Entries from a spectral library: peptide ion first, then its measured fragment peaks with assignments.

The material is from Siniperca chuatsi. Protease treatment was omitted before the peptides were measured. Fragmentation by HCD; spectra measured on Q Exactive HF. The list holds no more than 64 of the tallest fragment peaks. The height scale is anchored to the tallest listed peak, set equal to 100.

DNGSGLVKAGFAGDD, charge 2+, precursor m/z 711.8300
101.072 6
102.056 12
110.072 16
115.087 6
116.071 4
120.081 40 immonium F
129.102 100
130.050 6
134.045 9 y1
136.076 13
138.055 5
141.102 9
148.061 4
149.027 5
166.053 82
169.097 11
171.113 5
173.056 8
173.092 23
173.129 4
185.056 6
186.124 5
195.113 5
199.108 10
201.124 5
212.067 4 b2-H2O
213.050 5 b2-NH3
226.119 6
227.102 16
230.077 16 b2
233.166 14
237.090 42
240.134 6
242.150 4
244.093 10
245.077 6
249.072 11 y2
253.093 10
268.165 6
276.134 11
287.100 8 b3
308.128 5
329.110 5
384.161 10
396.112 6
404.229 5
414.127 4 b5-NH3
441.208 10
448.267 5
456.214 6
460.293 6
475.264 6
509.198 4
517.315 8
527.205 6 b6-NH3
545.199 6
614.308 4
644.266 6
647.316 4
695.349 4
780.352 14 y8
879.423 12 y9
1049.528 7 y11
1080.495 4
How sure: high

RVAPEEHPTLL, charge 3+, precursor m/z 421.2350
102.055 3 immonium E
110.072 17 immonium H
116.071 100
120.081 9 b2-NH3^2+
127.087 4
129.102 32
132.102 21 y1
136.076 3
147.113 3
155.081 7
155.118 4
156.077 3
159.077 2
171.113 3
173.092 2
181.097 7
187.108 19
197.129 3
199.108 4
200.140 2
201.124 4
202.065 4
226.156 3
240.134 5
242.186 2
248.161 3
254.150 4
258.144 4
260.197 2
268.166 3 internal VAP
286.175 4
327.214 4 b3
329.181 4
348.688 3
353.218 2
357.215 5
371.228 5
396.211 5
410.208 19 b7^2+
415.223 2
426.197 3
442.264 4
458.299 3
458.736 3 b8^2+
486.256 5
487.250 6
500.254 26 b9-H2O^2+
509.259 7 b9^2+
525.309 3
543.314 15
553.309 5 b5
556.795 2 b10-H2O^2+
589.339 2
596.346 2
614.351 6
628.409 3
638.388 3
656.397 17
682.348 11 b6
699.439 3
709.432 3
727.435 12
791.419 2 a7
819.409 13 b7
How sure: high